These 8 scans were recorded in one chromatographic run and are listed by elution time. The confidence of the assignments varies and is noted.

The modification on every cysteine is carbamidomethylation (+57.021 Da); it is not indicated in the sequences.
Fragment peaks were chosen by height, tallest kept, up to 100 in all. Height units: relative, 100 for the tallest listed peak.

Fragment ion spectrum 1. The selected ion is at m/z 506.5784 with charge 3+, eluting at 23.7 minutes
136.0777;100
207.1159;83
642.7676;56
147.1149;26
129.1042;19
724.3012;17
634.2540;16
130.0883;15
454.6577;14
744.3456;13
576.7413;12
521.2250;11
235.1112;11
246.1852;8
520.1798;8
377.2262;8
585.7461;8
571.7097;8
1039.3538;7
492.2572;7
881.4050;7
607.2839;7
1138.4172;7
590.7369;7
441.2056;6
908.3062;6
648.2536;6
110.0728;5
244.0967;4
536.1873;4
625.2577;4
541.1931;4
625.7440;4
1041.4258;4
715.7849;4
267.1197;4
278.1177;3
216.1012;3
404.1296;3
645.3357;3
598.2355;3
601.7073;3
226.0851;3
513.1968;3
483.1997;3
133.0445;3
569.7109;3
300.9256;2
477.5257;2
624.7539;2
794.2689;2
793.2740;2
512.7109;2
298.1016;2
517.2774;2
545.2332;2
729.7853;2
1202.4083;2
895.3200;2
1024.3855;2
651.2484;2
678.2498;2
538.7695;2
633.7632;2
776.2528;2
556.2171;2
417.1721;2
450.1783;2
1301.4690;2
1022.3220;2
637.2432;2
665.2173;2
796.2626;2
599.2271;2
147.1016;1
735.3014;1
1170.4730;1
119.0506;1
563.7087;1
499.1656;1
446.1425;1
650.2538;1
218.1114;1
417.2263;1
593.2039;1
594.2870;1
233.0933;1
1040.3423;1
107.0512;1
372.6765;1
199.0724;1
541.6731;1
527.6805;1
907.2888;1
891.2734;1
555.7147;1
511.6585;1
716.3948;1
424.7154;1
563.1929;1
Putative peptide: AYNERHHDDMVK selected as M+3 [99%]
Chemical formula: C63H95N21O21S
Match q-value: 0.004
Organism: Carnobacterium maltaromaticum
What each peak is:
y1: 147.1149
y2: 246.1852
y3: 377.2262
y4: 492.2572
y5: 607.2839
y6: 744.3456
y6^2: 372.6765
y7: 881.4050
y7^2: 441.2056
b2: 235.1112
y1-H2O: 129.1042
y1-NH3: 130.0883
a2: 207.1159
int(NE-CO): 216.1012
int(NE-H2O): 226.0851
int(NE): 244.0967
int(YN): 278.1177
int(HDDM): 499.1656
imm H: 110.0728
imm Y: 136.0777

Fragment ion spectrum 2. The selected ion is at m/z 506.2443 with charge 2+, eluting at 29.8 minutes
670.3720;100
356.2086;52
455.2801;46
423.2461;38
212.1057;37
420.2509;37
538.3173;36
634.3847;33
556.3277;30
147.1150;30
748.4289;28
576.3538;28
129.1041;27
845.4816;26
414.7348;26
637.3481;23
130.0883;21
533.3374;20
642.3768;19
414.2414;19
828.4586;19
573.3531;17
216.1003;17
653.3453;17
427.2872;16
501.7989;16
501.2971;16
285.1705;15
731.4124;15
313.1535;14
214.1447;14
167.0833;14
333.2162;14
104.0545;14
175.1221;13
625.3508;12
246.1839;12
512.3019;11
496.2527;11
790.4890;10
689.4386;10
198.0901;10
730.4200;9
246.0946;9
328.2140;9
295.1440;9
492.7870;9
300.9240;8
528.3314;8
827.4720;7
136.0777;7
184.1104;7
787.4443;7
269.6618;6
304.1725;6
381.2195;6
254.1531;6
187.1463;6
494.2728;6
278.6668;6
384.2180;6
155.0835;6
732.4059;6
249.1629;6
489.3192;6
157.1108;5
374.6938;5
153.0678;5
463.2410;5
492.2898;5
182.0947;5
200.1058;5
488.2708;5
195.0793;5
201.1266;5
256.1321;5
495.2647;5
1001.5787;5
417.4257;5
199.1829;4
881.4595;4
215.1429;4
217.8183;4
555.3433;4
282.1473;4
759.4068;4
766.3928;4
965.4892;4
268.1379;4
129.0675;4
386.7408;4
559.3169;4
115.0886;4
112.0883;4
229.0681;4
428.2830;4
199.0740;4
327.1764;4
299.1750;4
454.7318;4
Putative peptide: unidentified

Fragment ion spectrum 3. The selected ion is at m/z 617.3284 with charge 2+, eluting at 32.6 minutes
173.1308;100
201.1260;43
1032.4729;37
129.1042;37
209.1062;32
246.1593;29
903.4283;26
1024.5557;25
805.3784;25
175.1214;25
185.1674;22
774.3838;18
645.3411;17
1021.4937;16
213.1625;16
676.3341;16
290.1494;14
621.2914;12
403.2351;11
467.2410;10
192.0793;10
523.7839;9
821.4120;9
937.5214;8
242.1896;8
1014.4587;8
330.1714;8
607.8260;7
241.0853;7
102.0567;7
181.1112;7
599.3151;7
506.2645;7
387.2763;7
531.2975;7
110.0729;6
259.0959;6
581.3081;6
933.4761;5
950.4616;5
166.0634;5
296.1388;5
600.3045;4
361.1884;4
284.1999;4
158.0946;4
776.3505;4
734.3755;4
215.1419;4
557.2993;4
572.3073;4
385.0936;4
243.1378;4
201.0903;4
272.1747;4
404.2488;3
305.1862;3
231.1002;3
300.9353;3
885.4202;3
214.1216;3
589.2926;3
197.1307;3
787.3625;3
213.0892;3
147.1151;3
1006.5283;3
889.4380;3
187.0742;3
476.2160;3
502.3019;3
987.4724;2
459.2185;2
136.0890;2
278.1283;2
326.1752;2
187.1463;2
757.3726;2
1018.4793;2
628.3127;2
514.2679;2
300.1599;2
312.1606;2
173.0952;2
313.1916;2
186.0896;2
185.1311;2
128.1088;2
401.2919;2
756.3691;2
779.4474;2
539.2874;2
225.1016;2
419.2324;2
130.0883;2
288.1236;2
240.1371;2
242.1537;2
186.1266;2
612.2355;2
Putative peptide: VLAESIN[Deamidated]SGNTK [90%]
Chemical formula: C51H88N14O21
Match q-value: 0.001
Organism: Carnobacterium maltaromaticum
What each peak is:
y1: 147.1151
y4: 419.2324
y5: 506.2645
y6: 621.2914
y7: 734.3755
y8: 821.4120
y9: 950.4616
y10: 1021.4937
b2: 213.1625
b3: 284.1999
y1-H2O: 129.1042
y1-NH3: 130.0883
a2: 185.1674
imm E: 102.0567

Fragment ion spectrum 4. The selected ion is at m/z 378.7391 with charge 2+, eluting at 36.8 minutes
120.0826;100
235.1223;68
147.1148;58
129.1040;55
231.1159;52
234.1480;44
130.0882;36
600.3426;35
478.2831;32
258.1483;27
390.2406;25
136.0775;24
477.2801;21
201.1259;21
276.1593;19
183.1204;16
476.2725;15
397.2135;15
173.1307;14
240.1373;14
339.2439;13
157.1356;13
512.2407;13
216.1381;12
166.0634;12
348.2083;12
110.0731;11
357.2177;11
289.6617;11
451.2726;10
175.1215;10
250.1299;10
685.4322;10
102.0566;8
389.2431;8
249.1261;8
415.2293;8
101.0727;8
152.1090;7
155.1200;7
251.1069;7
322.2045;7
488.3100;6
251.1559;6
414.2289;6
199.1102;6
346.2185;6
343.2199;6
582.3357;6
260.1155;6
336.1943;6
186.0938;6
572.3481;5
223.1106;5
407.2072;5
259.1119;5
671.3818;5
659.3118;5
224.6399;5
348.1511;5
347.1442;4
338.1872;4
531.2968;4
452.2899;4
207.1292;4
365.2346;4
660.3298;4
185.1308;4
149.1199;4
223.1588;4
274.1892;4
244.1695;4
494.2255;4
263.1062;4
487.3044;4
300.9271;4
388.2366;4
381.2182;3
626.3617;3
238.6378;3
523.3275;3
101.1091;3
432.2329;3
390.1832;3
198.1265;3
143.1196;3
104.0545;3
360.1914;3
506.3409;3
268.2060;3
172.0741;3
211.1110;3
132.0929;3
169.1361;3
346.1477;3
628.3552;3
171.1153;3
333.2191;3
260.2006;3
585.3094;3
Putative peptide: AIS[Dehydrated]LGVSK [85%]
Chemical formula: C34H61N9O10
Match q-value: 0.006
What each peak is:
y1: 147.1148
y2: 234.1480
y3: 333.2191
y4: 390.2406
y6: 572.3481
y7: 685.4322
y7^2: 343.2199
b2: 185.1308
b6: 523.3275
y1-H2O: 129.1040
y1-NH3: 130.0882
y2-H2O: 216.1381
a2: 157.1356
imm K: 101.1091

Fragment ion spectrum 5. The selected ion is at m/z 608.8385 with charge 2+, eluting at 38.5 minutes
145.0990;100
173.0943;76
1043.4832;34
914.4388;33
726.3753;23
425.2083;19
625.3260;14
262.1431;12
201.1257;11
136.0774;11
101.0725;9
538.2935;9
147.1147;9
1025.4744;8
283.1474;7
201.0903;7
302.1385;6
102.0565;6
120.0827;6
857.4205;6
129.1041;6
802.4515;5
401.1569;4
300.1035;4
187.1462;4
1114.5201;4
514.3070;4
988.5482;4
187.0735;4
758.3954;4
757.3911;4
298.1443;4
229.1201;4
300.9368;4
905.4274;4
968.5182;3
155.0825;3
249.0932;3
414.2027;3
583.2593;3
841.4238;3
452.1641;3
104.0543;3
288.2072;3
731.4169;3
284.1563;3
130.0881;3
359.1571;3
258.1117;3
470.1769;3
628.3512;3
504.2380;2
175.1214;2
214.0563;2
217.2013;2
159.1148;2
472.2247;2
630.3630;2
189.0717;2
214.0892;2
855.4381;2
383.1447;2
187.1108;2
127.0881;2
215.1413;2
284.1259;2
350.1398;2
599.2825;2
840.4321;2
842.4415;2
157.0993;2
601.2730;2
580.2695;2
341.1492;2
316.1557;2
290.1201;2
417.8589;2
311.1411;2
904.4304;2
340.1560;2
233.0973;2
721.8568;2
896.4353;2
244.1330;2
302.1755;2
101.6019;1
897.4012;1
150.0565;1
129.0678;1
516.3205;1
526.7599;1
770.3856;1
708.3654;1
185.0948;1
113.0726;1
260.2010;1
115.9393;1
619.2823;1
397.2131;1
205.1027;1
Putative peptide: DISVATNAGQIK [90%]
Chemical formula: C51H89N15O19
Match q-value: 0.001
Organism: Carnobacterium maltaromaticum
Termini: one end was not made by the enzyme
What each peak is:
y1: 147.1147
y2: 260.2010
y5: 516.3205
y6: 630.3630
y7: 731.4169
y8: 802.4515
y10: 988.5482
b2: 229.1201
b3: 316.1557
y1-H2O: 129.1041
y1-NH3: 130.0881
b3-H2O: 298.1443
b4-H2O: 397.2131
a2: 201.1257
imm Q: 101.0725

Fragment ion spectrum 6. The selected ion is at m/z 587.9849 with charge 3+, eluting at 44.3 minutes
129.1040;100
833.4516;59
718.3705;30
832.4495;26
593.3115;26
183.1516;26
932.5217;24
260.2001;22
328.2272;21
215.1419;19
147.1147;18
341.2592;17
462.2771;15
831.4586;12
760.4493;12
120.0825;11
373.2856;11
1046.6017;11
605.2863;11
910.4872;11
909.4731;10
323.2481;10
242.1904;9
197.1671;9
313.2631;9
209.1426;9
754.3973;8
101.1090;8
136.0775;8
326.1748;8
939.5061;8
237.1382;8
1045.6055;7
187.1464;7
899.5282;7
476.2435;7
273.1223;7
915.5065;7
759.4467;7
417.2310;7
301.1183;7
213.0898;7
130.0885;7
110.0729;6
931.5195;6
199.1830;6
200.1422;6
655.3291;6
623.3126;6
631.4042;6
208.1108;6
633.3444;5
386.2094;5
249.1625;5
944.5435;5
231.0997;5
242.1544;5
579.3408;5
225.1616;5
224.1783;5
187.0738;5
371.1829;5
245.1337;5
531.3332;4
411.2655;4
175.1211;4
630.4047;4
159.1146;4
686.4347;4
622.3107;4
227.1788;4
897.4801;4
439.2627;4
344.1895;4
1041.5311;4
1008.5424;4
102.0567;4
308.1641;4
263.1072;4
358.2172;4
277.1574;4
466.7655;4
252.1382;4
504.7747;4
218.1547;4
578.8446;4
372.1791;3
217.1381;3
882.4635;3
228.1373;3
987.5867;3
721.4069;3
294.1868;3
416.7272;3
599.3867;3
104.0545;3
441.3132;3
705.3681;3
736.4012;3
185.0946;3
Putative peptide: no confident match

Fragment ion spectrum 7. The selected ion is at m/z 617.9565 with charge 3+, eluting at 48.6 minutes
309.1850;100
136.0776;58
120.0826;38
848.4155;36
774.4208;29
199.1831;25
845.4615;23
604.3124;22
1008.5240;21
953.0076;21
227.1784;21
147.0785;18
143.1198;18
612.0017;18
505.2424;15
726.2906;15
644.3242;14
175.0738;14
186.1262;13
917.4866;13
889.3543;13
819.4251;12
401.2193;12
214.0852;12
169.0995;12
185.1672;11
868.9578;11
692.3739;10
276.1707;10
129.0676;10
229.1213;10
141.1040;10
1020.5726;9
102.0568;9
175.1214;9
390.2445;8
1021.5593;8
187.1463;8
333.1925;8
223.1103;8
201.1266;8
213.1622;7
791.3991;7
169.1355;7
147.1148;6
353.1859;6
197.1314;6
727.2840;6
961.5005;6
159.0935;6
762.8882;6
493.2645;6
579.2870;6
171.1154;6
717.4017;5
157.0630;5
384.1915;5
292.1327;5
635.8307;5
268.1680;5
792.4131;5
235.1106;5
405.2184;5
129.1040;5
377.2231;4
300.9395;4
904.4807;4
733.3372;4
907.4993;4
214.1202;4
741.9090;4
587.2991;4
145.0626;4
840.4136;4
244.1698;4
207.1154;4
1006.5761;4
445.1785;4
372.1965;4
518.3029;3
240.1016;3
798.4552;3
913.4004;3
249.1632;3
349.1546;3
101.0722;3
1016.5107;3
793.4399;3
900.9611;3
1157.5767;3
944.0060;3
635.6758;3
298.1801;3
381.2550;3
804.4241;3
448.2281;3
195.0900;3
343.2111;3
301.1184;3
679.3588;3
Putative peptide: GHGSSEGNYIGFGWPER selected as M+2 [99%]
Chemical formula: C82H112N24O26
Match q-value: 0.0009
Organism: Carnobacterium maltaromaticum
What each peak is:
y1: 175.1214
y3: 401.2193
y4: 587.2991
y5: 644.3242
y6: 791.3991
y7: 848.4155
y8: 961.5005
b2: 195.0900
b8: 726.2906
b9: 889.3543
b9^2: 445.1785
y3-NH3: 384.1915
int(EGN): 301.1184
int(GNYI): 448.2281
imm E: 102.0568
imm F: 120.0826
imm Y: 136.0776
imm W: 159.0935

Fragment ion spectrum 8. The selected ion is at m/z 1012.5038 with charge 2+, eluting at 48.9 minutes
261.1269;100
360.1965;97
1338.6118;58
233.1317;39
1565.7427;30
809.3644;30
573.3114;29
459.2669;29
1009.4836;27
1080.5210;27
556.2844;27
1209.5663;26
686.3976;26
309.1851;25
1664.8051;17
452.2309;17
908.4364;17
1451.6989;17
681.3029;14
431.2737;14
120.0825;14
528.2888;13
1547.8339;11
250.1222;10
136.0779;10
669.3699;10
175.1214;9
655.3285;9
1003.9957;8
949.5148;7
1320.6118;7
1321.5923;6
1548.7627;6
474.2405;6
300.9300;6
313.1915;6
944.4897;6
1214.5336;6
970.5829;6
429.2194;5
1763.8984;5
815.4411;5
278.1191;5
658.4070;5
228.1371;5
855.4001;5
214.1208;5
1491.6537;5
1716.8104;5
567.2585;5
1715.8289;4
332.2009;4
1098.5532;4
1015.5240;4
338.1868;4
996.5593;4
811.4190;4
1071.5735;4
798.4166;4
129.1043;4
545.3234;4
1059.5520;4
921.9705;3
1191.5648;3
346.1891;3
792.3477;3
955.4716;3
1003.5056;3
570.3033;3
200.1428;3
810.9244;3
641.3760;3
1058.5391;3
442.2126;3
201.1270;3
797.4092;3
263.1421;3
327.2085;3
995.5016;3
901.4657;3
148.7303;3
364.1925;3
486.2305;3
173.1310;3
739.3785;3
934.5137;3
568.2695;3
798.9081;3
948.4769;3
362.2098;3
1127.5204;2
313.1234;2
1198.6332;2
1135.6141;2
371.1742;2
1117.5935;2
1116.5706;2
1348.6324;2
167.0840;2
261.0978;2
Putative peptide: PYVVNIEEATVQNDNYR [99%]
Chemical formula: C88H134N24O31
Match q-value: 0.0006
Organism: Carnobacterium maltaromaticum
What each peak is:
y1: 175.1214
y2: 338.1868
y3: 452.2309
y4: 567.2585
y5: 681.3029
y6: 809.3644
y7: 908.4364
y8: 1009.4836
y9: 1080.5210
y10: 1209.5663
y11: 1338.6118
y12: 1451.6989
y13: 1565.7427
y14: 1664.8051
b2: 261.1269
b3: 360.1965
b4: 459.2669
b5: 573.3114
b6: 686.3976
b7: 815.4411
b8: 944.4897
b9: 1015.5240
b10: 1116.5706
y10-H2O: 1191.5648
y11-NH3: 1321.5923
y16-NH3^2: 955.4716
b5-NH3: 556.2844
b6-NH3: 669.3699
b7-NH3: 798.4166
b10-H2O: 1098.5532
a2: 233.1317
a3: 332.2009
a4: 431.2737
p-H2O^2: 1003.5056
p-NH3^2: 1003.9957
int(TV-CO): 173.1310
int(NI-CO): 200.1428
int(TV): 201.1270
int(VN): 214.1208
int(NI): 228.1371
int(NY-CO): 250.1222
int(YV): 263.1421
int(NY): 278.1191
int(VVN): 313.1915
int(VNI): 327.2085
int(YVV): 362.2098
imm Y: 136.0779

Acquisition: Sample details: material: bacterial cells; medium: meat simulation medium; time: exponential growth phase. Digestion of the proteins employed trypsin. Setup: Q Exactive HF-X, HCD.